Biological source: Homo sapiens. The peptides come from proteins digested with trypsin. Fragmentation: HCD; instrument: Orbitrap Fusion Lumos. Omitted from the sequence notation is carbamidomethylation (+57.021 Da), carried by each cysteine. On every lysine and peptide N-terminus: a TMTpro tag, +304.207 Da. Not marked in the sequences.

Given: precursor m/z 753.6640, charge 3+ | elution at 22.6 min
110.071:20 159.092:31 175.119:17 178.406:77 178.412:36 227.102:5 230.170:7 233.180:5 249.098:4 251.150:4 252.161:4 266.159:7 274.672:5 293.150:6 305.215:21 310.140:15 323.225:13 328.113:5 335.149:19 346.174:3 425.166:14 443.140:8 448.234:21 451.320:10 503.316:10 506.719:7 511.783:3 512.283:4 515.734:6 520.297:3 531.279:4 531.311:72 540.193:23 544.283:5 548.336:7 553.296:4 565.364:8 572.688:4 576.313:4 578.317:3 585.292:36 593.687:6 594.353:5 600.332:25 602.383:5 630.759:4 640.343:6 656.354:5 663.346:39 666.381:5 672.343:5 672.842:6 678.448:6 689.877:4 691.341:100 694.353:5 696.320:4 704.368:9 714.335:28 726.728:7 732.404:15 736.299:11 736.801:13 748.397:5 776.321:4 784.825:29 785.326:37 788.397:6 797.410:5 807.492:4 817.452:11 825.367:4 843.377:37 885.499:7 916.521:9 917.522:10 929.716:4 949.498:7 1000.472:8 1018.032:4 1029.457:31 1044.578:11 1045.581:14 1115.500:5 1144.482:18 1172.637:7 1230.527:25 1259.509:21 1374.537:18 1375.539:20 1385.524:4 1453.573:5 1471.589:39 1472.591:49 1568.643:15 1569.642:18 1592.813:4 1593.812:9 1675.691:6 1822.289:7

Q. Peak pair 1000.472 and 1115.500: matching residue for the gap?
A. The interval measures 115.028 and matches aspartate (D), residue mass 115.027.

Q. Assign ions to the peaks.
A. 175.119 = y1 | 335.149 = y2 | 448.234 = y3 | 585.292 = y4 | 293.150 = y4^2 | 714.335 = y5 | 843.377 = y6 | 1029.457 = y7 | 1144.482 = y8 | 1259.509 = y9 | 1374.537 = y10 | 1471.589 = y11 | 736.299 = y11^2 | 1568.643 = y12 | 784.825 = y12^2 | 531.311 = b2 | 691.341 = b3 | 788.397 = b4 | 1000.472 = b6 | 1115.500 = b7 | 1230.527 = b8 | 696.320 = y5-H2O | 825.367 = y6-H2O | 506.719 = y7-NH3^2 | 1453.573 = y11-H2O | 503.316 = a2 | 663.346 = a3 | 251.150 = int. HL | 310.140 = int. PPD | 328.113 = int. PDD | 425.166 = int. PPDD | 443.140 = int. PDDD | 540.193 = int. PPDDD | 110.071 = immonium H | 159.092 = immonium W | 305.215 = tag ion | 736.801 = y11^2 13C | 785.326 = y12^2 13C | 1375.539 = y10 13C | 1472.591 = y11 13C | 1569.642 = y12 13C

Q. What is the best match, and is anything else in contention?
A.
1) PECPPDDDWEEHLCR 99%